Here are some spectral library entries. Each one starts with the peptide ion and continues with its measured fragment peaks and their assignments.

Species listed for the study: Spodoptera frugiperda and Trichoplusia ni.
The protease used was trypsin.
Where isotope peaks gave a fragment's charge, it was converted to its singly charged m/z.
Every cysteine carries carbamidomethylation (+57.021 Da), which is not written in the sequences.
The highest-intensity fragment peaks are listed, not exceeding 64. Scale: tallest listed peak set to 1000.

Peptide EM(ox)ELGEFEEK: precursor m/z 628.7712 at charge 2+
110.0717,275|120.0811,549 [Imm-F]|129.1025,433 [y_1-H2O]|130.0654,192|130.0865,186 [y_1-NH3]|133.0431,75|
136.0758,143|139.0867,74|141.1023,95|147.1129,307 [y_1]|159.0918,365|167.0817,495|
169.0974,119|175.1192,147|176.1072,102|178.0500,94|183.1131,75|185.0922,173|
187.0715,181|195.0757,567|196.0609,364|197.1286,91|200.1395,261|213.0871,319 [b_2-CH4SO]|
215.1390,75|221.1286,79|228.1347,93|231.1155,77|240.1346,100|244.1657,164|
249.1233,78|258.1451,303 [y_2-H2O]|259.0746,1000 [b_2-H2O]|276.1557,330 [y_2]|277.0852,167 [b_2]|277.1179,216|
283.1417,80|284.1024,94|296.1233,79|300.1553,72 [int(ELG)]|306.1177,78|324.1204,418|
334.1397,122 [int(GEF)]|387.1873,205 [y_3-H2O]|388.1164,470 [b_3-H2O]|405.1961,100 [y_3]|406.1657,68|410.2396,72|
423.1996,145|428.2503,162|463.1829,73 [int(GEFE)]|552.2675,266 [y_4]|583.2263,296|681.3080,66 [y_5]|
738.3306,606 [y_6]|851.4150,204 [y_7]|962.4453,102 [y_8-H2O]|980.4586,204 [y_8]|1027.5010,132|1212.6425,107|
1341.6879,121|1504.7489,173|1633.7889,193|1734.8424,68
Confidence in the match: 99%

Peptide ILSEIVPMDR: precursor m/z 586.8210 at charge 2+
110.0716,204|120.0810,182|129.1024,133|130.0862,58|136.0757,687|147.1127,91|
153.1022,43|157.1334,65|158.0923,68 [y_1-NH3]|159.1127,91|173.1286,56 [int(LS-CO)]|175.1190,654 [y_1]|
183.1127,61 [int(LS-H2O)]|183.1489,49|185.1284,60|185.1648,63 [int(IV-CO)]|187.1076,48|189.0869,63 [int(SE-CO)]|
197.1284,81 [int(VP)]|199.1805,895 [a_2]|201.1055,55|201.1234,202 [int(LS)]|202.0861,49|213.1595,57 [int(IV)]|
215.1392,69 [int(EI-CO)]|217.0818,241 [int(SE)]|221.1281,48|227.1753,332 [b_2]|229.1184,223|243.1333,46 [int(EI)]|
244.1656,51|265.1180,257|273.1188,44 [y_2-NH3]|286.1504,47|293.1126,102|296.1969,60 [b_3-H2O]|
312.1548,122 [int(LSE-H2O)]|314.2071,71 [b_3]|330.1656,253 [int(LSE)]|340.1495,58|342.2031,68 [int(EIV)]|344.1255,42 [int(PMD)]|
361.1869,78|374.2139,65|425.2395,60 [b_4-H2O]|443.2501,61 [b_4]|458.2070,52|487.3052,53|
501.2123,224 [y_4-NH3]|517.2731,75|518.2382,670 [y_4]|592.2173,57|617.3065,402 [y_5]|634.2524,92|
652.2627,118|670.2723,80|699.4503,245|730.3911,362 [y_6]|766.3919,51|812.5352,46|
813.5392,65|859.4337,151 [y_7]|946.4648,1000 [y_8]|1059.5516,127 [y_9]
Confidence in the match: 99%

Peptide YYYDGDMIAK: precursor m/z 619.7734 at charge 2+
110.0716,82|119.0494,30|120.0811,97|129.1025,90 [y_1-H2O]|130.0865,42 [y_1-NH3]|133.0432,20|
136.0758,1000 [Imm-Y]|143.1180,39|147.1129,79 [y_1]|169.1336,43|171.0764,18|171.1126,22|
173.1287,30|175.1191,53|178.0644,22|183.1130,49|183.1489,19|185.1650,19|
187.1078,26|197.1284,19|199.0715,19|201.1235,76 [y_2-NH3]|216.0978,20|217.0815,23|
217.1368,20|218.1502,69 [y_2]|228.1343,20|229.1182,68|234.1449,23|235.1069,25|
244.0931,24|248.1610,39|271.1758,19|285.1353,41|288.0828,42 [int(DGD)]|299.1393,404 [a_2]|
304.0959,27 [int(GDM)]|312.1548,38|327.1357,53 [b_2]|331.2338,40 [y_3]|348.1886,22|419.1236,45 [int(DGDM)]|
451.1467,48 [int(YDGD)]|462.2739,36 [y_4]|477.2289,23|495.2572,34|506.1888,40|582.1826,28|
594.3232,29|634.3243,58 [y_6]|656.4078,35|693.3943,24|712.3840,21|734.4197,40|
749.3492,63 [y_7]|912.4121,92 [y_8]|924.4890,25|927.4776,28|942.4615,21|948.5137,20|
952.5291,27|1026.5432,23|1073.5088,24|1075.4847,20 [y_9]
Confidence in the match: 99%